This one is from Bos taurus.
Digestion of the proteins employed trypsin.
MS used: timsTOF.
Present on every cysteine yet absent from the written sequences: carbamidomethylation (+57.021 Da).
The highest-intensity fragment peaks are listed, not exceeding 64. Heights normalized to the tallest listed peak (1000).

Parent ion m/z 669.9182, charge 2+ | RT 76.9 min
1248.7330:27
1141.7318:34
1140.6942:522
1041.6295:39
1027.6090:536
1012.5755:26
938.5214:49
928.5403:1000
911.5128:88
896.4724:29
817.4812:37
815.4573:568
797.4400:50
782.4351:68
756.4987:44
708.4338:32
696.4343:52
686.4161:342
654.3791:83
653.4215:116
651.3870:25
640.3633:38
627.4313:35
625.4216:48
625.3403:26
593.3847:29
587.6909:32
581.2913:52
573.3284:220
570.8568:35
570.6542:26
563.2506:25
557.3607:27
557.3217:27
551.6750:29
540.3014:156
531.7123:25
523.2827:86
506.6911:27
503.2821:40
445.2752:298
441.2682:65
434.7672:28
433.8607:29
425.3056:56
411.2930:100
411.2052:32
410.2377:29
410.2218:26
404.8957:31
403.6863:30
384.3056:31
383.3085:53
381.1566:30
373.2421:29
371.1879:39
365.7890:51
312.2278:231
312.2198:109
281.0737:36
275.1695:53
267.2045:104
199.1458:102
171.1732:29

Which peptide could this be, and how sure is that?
VVLVLELQGLQK (confidence 99%)

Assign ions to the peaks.
199.1458 b(2); 275.1695 y(2); 312.2278 b(3); 371.1879 internal-ELQ; 411.2930 b(4); 445.2752 y(4); 570.8568 y(10)++; 573.3284 y(5); 625.4216 a(6); 653.4215 b(6); 686.4161 y(6); 797.4400 y(7)-H2O; 815.4573 y(7); 911.5128 y(8)-NH3; 928.5403 y(8); 1027.6090 y(9); 1140.6942 y(10)

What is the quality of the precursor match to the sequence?
Using the theoretical m/z of 669.9214, one obtains an error of -4.8 ppm.

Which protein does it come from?
Neutral alpha-glucosidase AB (GANAB, F1N6Y1), residues 85 to 96.